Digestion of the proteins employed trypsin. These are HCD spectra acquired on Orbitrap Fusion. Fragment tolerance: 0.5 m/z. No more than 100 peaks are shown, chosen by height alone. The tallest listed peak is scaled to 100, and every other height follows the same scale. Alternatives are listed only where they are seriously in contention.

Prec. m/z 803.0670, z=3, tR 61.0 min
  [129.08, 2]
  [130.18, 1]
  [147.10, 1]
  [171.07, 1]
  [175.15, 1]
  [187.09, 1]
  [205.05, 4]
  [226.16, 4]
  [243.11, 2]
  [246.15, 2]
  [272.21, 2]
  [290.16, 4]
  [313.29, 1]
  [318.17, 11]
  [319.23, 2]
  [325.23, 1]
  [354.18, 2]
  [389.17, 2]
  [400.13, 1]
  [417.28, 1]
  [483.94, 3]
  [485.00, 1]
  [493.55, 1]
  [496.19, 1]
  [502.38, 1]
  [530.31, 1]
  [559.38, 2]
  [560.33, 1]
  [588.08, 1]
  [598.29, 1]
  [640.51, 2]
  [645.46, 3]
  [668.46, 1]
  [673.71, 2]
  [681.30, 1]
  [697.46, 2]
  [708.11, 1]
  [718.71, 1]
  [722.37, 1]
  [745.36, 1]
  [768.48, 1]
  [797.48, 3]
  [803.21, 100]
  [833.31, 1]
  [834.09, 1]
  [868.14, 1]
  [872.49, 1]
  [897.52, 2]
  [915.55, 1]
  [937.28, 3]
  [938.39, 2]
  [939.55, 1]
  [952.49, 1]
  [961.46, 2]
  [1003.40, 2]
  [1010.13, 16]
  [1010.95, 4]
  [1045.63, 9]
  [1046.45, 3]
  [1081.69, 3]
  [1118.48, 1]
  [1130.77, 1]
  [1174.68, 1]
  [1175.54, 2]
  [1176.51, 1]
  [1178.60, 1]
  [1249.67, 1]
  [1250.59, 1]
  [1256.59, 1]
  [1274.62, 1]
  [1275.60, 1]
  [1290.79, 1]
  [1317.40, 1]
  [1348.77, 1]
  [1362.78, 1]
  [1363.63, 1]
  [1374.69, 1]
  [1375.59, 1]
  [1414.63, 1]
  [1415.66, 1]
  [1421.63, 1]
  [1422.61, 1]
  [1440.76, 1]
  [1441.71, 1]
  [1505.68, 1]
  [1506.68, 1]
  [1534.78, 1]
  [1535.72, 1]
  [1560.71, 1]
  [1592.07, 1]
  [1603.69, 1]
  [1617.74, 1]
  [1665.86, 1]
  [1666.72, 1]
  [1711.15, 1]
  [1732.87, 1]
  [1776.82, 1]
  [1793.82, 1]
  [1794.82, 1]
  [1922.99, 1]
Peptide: M[Oxidation]GIAPQQMLFVGDSRN[Deamidated]DIQAAK
How sure: 90%
Monoisotopic mass: 2406.1672 Da; Share of listed intensity explained: 31%; Neutral mass: 2406.179 Da
Marked peaks: 129.08 y_1-18, 147.10 y_1, 187.09 b_2-18, 205.05 b_2, 272.21 y_3-17, 290.16 a_3, 318.17 b_3, 389.17 b_4, 400.13 y_4-17, 417.28 y_4, 502.38 y_9^2, 530.31 y_5, 673.71 y_18^3, 697.46 y_19^3, 833.31 y_15^2, 897.52 y_16^2, 952.49 y_17-18^2, 961.46 y_17^2, 1003.40 y_9, 1010.13 y_18^2, 1045.63 y_19^2, 1118.48 y_10, 1130.77 y_21^2, 1175.54 y_11, 1176.51 y_11 isotope, 1256.59 y_12-18, 1274.62 y_12, 1275.60 y_12 isotope, 1421.63 y_13, 1422.61 y_13 isotope, 1534.78 y_14, 1535.72 y_14 isotope, 1665.86 y_15, 1666.72 y_15 isotope, 1793.82 y_16, 1794.82 y_16 isotope